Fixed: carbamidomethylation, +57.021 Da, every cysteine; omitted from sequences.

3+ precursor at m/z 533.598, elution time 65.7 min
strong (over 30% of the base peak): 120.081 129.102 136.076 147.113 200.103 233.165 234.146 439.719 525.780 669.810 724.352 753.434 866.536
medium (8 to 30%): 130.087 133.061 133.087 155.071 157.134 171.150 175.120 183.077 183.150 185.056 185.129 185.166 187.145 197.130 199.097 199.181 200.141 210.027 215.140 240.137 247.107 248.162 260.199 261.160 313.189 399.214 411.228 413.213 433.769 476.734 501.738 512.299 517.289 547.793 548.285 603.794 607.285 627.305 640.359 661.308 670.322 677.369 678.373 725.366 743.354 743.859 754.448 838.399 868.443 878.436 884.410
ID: LFNEEKNPSEYTK
Confidence: 0.99
Modifications: none | Molecular formula: C71H107N17O25 | Theoretical neutral mass: 1597.7624 Da | Explained intensity: 38% | Measured neutral mass: 1597.772 Da
Fragment annotation: 147.113 y1, 248.162 y2, 411.228 y3, 627.305 y5, 724.352 y6, 838.399 y7, 669.810 y11(2+), 743.354 y12(2+), 261.160 b2, 129.102 y1-18, 130.087 y1-17, 603.794 y10-18(2+), 661.308 y11-17(2+), 233.165 a2, 120.081 immonium F, 136.076 immonium Y, 743.859 y12(2+) 13C
Likely also present: AQILQIHSR/2 at m/z 533.31, with 175.120 y1, 200.103 b2, 313.189 b3, 399.214 y3, 512.299 y4, 640.359 y5

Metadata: The biological source of the sample is Saccharomyces cerevisiae. The sample: treatment: anti-FLAG pull-down (bait Xrn1-FLAG); extract: SDS-PAGE in-gel tryptic digest. Peptides were produced with trypsin as the protease. MS2 spectra: HCD, acquired on Q Exactive.